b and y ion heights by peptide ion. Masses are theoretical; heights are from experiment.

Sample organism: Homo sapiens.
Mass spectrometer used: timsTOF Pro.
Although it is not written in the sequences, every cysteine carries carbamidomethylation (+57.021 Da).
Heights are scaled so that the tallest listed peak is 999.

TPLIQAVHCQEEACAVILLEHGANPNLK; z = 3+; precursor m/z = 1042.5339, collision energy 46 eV
374.240: 482 [y3]
425.276: 280 [b4]
425.730: 999 [y8^2]
553.334: 394 [b5]
603.336: 824 [y11^2]
656.373: 639 [y6]
659.878: 543 [y12^2]
723.440: 333 [b7]
739.359: 683 [b13^2]
850.453: 272 [y8]
854.893: 447 [b15^2]
860.499: 96 [b8]
904.427: 500 [b16^2]
979.496: 350 [y9]
1017.511: 999 [b18^2]
1053.536: 771 [y19^2]
1202.081: 561 [y21^2]
1205.664: 114 [y11]
1328.155: 526 [b24^2]
1351.163: 517 [y24^2]

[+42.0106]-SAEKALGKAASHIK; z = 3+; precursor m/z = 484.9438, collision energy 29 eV
260.197: 305 [y2]
265.134: 677 [b5^2]
350.187: 660 [b7^2]
377.732: 520 [y7^2]
397.256: 388 [y3]
484.288: 726 [y4]
485.272: 949 [b10^2]
529.262: 512 [b5]
597.317: 322 [b12^2]
626.362: 256 [y6]
699.367: 999 [b7]
754.457: 462 [y7]

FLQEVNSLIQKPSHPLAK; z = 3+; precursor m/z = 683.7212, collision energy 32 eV
261.160: 533 [b2]
375.219: 716 [y7^2]
389.218: 907 [b3]
428.287: 608 [y4]
518.261: 758 [b4]
559.838: 233 [y10^2]
565.346: 524 [y5]
617.329: 308 [b5]
652.378: 300 [y6]
659.896: 300 [y12^2]
716.917: 999 [y13^2]
749.430: 591 [y7]
766.451: 341 [y14^2]
818.404: 333 [b7]
830.973: 400 [y15^2]
895.002: 524 [y16^2]
951.544: 250 [y17^2]
1005.584: 92 [y9]
1118.668: 333 [y10]
1231.752: 458 [y11]

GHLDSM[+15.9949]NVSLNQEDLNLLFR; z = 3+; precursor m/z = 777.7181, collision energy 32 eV
195.088: 190 [b2]
322.187: 482 [y2]
386.158: 788 [b7^2]
423.199: 530 [b4]
435.271: 537 [y3]
435.692: 700 [b8^2]
479.208: 856 [b9^2]
510.231: 299 [b5]
510.280: 455 [y8^2]
535.750: 999 [b10^2]
548.355: 686 [y4]
574.309: 401 [y9^2]
592.772: 347 [b11^2]
631.330: 401 [y10^2]
656.801: 578 [b12^2]
657.266: 686 [b6]
662.398: 822 [y5]
687.872: 591 [y11^2]
721.322: 496 [b13^2]
731.388: 421 [y12^2]
771.309: 679 [b7]
775.482: 442 [y6]
778.836: 326 [b14^2]
835.378: 469 [b15^2]
837.944: 652 [y14^2]
870.377: 503 [b8]
890.509: 449 [y7]
892.399: 285 [b16^2]
948.941: 714 [b17^2]
957.409: 632 [b9]
1005.483: 156 [b18^2]
1019.552: 686 [y8]
1070.494: 442 [b10]
1147.611: 523 [y9]
1184.536: 313 [b11]
1261.654: 347 [y10]
1461.770: 326 [y12]

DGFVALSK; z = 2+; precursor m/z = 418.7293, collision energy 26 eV
234.145: 265 [y2]
320.124: 117 [b3]
347.229: 252 [y3]
418.266: 827 [y4]
419.193: 201 [b4]
517.334: 999 [y5]
664.403: 66 [y6]
690.346: 87 [b7]
721.424: 103 [y7]

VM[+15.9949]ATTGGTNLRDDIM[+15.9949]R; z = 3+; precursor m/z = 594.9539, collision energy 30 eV
318.148: 533 [b3]
411.200: 474 [y6^2]
550.265: 423 [y4]
632.309: 618 [y11^2]
682.833: 940 [y12^2]
733.357: 999 [y13^2]
768.875: 432 [y14^2]
842.393: 237 [y15^2]

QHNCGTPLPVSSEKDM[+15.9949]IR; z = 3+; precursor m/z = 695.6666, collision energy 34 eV
266.125: 848 [b2]
349.637: 871 [b6^2]
380.168: 790 [b3]
398.164: 534 [b7^2]
435.238: 279 [y3]
447.721: 743 [y7^2]
454.706: 767 [b8^2]
491.237: 813 [y8^2]
503.232: 871 [b9^2]
540.198: 779 [b4]
540.771: 662 [y9^2]
550.265: 476 [y4]
589.298: 546 [y10^2]
597.220: 627 [b5]
639.798: 999 [b12^2]
678.360: 418 [y5]
694.366: 941 [y12^2]
698.267: 859 [b6]
704.320: 523 [b13^2]
744.890: 779 [y13^2]
773.401: 929 [y14^2]
795.320: 256 [b7]
807.403: 604 [y6]
853.416: 848 [y15^2]
894.435: 639 [y7]
908.404: 523 [b8]
910.438: 976 [y16^2]
981.467: 732 [y8]
1080.535: 325 [y9]
1104.526: 500 [b10]
1177.588: 465 [y10]
1387.725: 465 [y12]

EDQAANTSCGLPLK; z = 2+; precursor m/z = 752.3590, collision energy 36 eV
245.077: 400 [b2]
260.197: 250 [y2]
357.250: 410 [y3]
373.135: 476 [b3]
444.173: 269 [b4]
470.334: 231 [y4]
515.210: 330 [b5]
527.355: 99 [y5]
629.253: 316 [b6]
687.386: 330 [y6]
730.300: 193 [b7]
774.418: 999 [y7]
875.466: 189 [y8]
977.363: 113 [b9]
989.508: 311 [y9]
1034.384: 127 [b10]
1060.546: 155 [y10]
1131.583: 240 [y11]
1147.468: 99 [b11]
1244.521: 108 [b12]

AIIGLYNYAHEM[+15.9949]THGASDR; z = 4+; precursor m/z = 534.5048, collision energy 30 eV
290.146: 606 [y2]
298.213: 508 [b3]
321.651: 910 [y6^2]
448.215: 401 [y4]
505.237: 955 [y5]
510.214: 589 [y9^2]
578.744: 500 [y10^2]
614.262: 999 [y11^2]
642.295: 490 [y6]
695.794: 580 [y12^2]
743.343: 500 [y7]
752.815: 544 [y13^2]
834.347: 268 [y14^2]
879.917: 562 [b16^2]
890.378: 500 [y8]
890.889: 348 [y15^2]
919.400: 580 [y16^2]
1019.421: 241 [y9]
1156.480: 366 [y10]
1227.517: 571 [y11]

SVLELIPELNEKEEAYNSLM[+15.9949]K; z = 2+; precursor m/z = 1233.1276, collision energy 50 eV
407.232: 615 [y3]
429.234: 307 [b4]
494.264: 922 [y4]
542.318: 999 [b5]
608.307: 784 [y5]
655.403: 860 [b6]
771.371: 676 [y6]
1237.667: 169 [b11]

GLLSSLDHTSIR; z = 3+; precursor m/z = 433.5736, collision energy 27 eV
288.203: 267 [y2]
307.174: 434 [y5^2]
364.688: 274 [y6^2]
371.229: 157 [b4]
375.235: 230 [y3]
421.230: 281 [y7^2]
464.746: 391 [y8^2]
476.283: 277 [y4]
508.262: 431 [y9^2]
564.804: 207 [y10^2]
613.342: 802 [y5]
728.369: 999 [y6]
823.431: 43 [b8]
841.453: 127 [y7]
928.485: 77 [y8]
1015.517: 314 [y9]

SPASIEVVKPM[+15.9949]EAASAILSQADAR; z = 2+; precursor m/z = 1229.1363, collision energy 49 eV
246.156: 838 [y2]
684.356: 999 [b7]
760.395: 806 [y7]
783.425: 758 [b8]
911.520: 564 [b9]
1031.548: 790 [y10]
1155.608: 370 [b11]